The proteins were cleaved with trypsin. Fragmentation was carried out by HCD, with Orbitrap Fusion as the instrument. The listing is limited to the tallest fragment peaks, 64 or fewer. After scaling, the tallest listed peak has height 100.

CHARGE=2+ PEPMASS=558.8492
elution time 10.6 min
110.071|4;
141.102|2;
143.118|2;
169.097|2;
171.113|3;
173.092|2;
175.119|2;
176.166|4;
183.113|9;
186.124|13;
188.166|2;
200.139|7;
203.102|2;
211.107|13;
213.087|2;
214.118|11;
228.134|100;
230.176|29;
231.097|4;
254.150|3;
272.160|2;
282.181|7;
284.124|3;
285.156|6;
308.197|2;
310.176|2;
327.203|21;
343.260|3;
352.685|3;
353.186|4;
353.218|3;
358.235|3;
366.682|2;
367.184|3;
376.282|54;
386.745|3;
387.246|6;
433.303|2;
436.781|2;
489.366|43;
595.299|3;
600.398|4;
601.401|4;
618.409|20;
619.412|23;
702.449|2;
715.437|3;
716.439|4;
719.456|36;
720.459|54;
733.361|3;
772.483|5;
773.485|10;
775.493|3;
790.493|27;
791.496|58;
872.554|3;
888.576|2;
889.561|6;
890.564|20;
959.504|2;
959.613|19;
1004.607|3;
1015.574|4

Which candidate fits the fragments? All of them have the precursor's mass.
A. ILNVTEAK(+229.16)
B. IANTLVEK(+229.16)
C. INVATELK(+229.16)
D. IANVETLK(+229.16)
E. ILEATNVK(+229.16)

The answer is C, INVATELK(+229.16). Matched ions (b and y): 1 for A, 1 for B, 8 for C, 3 for D and 1 for E.

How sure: 99%
Peak annotations: {"b2+": 228.134, "y1+": 376.282, "y2+": 489.366, "y4+": 719.456, "y5+": 790.493, "b3+": 327.203, "y3+": 618.409, "b2-NH3+": 211.107, "internal NV-CO": 186.124, "internal NV": 214.118, "a2+": 200.139, "y6+": 889.561, "internal NVA": 285.156, "y5-H2O+": 772.483, "internal TE": 231.097, "y3-H2O+": 600.398, "y5-H2O++": 386.745, "internal VA": 171.113, "internal VAT-H2O": 254.150, "b3-NH3+": 310.176, "internal TE-CO": 203.102, "internal VA-CO": 143.118, "internal AT": 173.092, "internal VAT": 272.160, "internal TE-H2O": 213.087}